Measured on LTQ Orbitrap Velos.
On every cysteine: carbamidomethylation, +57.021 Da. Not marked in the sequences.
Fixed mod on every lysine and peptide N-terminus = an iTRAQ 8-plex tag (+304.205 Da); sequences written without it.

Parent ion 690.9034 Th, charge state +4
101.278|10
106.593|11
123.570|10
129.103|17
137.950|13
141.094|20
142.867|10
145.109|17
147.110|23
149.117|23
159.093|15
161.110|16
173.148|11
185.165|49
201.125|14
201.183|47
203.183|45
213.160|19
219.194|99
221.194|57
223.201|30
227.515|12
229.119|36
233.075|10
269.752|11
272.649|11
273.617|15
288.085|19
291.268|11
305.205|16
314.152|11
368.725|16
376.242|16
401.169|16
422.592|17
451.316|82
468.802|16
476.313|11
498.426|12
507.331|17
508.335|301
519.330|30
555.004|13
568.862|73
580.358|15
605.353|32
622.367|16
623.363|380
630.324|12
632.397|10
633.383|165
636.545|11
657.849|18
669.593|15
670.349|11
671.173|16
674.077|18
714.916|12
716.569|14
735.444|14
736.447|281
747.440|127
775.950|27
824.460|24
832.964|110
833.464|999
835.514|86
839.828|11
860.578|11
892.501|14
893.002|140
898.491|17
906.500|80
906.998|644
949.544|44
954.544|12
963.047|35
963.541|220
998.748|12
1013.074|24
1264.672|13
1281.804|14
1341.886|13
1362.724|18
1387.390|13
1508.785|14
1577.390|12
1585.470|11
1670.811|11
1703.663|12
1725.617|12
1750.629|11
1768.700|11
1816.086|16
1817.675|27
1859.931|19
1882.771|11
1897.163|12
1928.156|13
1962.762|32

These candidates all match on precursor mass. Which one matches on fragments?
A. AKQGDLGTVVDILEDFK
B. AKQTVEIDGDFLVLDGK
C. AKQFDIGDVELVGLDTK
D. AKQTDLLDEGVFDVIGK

B. Number of matched b and y ions: 3 for A, 16 for B, 3 for C and 9 for D.

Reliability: almost certain, 99%
Fragment annotation: 451.316 y1 | 508.335 y2 | 623.363 y3 | 736.447 y4 | 368.725 y4++ | 835.514 y5 | 468.802 b3++ | 519.330 b4++ | 568.862 b5++ | 633.383 b6++ | 747.440 b8++ | 775.950 b9++ | 833.464 b10++ | 906.998 b11++ | 963.541 b12++ | 1013.074 b13++ | 605.353 y3-H2O | 824.460 b10-H2O++ | 898.491 b11-NH3++ | 185.165 int. LV-CO | 201.125 int. TV | 213.160 int. LV | 229.119 int. VE | 288.085 int. DGD | 401.169 int. IDGD